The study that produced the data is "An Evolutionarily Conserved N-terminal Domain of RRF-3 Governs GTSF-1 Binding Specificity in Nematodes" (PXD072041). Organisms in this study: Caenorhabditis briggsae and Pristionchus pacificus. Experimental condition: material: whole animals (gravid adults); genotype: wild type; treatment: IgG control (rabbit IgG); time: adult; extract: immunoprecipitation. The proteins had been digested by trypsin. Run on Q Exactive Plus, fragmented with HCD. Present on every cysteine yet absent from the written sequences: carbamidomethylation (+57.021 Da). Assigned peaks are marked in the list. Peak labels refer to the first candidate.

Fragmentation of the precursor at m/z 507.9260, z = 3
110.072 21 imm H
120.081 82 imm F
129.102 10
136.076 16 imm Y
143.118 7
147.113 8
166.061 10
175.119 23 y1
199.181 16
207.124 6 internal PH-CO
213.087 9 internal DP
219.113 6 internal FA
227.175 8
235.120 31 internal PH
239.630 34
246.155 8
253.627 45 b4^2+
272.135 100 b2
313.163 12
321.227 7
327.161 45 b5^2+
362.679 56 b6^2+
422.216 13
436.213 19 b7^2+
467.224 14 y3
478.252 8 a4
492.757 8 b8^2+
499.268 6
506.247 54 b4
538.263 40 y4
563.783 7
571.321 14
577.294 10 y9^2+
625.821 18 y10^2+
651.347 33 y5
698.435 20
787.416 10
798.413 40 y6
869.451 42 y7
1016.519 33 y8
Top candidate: RDPHFAFLAYER [99%]
Modifications: none; Elemental formula: C71H100N20O18; Calculated monoisotopic mass: 1520.7524 Da; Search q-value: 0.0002; From protein: Clathrin heavy chain (WBGene00272192, A0A2A6BAN3); Position in protein: 912-923; Observed mass: 1520.756 Da; Stretches of unproven order: R1-D2, Y10-E11